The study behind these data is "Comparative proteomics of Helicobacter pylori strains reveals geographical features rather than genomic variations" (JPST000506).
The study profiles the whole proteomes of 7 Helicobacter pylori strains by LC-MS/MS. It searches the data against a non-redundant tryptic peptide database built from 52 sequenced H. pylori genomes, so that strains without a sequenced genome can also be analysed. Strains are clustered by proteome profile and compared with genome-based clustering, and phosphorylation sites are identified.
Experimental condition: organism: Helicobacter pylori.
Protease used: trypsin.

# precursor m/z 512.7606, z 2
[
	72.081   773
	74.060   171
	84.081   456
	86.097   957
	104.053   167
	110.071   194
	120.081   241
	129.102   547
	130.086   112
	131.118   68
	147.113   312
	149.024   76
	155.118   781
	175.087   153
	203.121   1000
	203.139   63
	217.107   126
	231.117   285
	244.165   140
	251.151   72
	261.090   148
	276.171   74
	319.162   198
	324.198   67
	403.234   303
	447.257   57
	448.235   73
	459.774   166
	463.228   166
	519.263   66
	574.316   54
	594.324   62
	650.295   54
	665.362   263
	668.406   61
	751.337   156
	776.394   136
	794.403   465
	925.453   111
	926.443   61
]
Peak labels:
147.113	y1
319.162	y3
447.257	y4
594.324	y5
665.362	y6
794.403	y7
925.453	y8
463.228	y8++
231.117	b2
129.102	y1-H2O
130.086	y1-NH3
776.394	y7-H2O
203.121	a2
261.090	int ME
276.171	int FK
72.081	imm. V
84.081	imm. K-NH3
104.053	imm. M
120.081	imm. F
Best hit: VMEAFKGDK (0.99)
Modifications: none
Chemical formula: C45H73N11O14S
Theoretical neutral mass: 1023.5059 Da
Matched intensity: 59%
Cleavages seen: 7 of 8
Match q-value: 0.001
Residues whose order the peaks leave open: G7-D8